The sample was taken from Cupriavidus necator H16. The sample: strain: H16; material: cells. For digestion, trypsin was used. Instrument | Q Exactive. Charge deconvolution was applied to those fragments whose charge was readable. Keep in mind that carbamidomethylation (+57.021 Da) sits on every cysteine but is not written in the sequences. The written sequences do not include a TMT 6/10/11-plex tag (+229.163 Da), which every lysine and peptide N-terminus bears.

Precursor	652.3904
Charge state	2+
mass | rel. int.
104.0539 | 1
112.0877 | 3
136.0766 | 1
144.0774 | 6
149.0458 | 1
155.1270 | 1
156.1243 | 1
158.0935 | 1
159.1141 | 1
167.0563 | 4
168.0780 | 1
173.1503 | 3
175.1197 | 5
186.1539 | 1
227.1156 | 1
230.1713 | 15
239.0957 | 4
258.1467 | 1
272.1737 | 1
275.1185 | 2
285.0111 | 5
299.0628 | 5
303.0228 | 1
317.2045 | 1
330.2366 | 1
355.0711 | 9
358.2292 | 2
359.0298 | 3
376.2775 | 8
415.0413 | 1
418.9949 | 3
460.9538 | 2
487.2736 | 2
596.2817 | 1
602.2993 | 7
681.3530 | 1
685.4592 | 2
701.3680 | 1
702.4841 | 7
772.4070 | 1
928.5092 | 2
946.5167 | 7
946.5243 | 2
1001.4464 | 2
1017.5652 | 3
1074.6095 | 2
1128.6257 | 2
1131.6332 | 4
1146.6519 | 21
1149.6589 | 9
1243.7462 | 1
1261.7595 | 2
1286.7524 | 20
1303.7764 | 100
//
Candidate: QEDVARK [very likely, 90%]
Modified residues: only the fixed ones | Molecular formula: C50[13C]8H100N14[15N]2O17 | Theoretical neutral mass: 1302.7661 Da | Mass error: +0.1 ppm | Cleavages seen: 6 of 6 | Protein match: Helix-turn-helix XRE-family like protein (H16_B1672, Q0K0L7) | Position in protein: 28-34 | Taxon: Cupriavidus necator | Precursor neutral mass: 1302.766 Da
Ions assigned:
y1 376.2775
y4 702.4841
b1 358.2292
b2 487.2736
b3 602.2993
b4 701.3680
b5 772.4070
b6 928.5092
y4-NH3 685.4592
a1 330.2366
prec 1303.7764
imm(R-NH3) 112.0877
tag ion 230.1713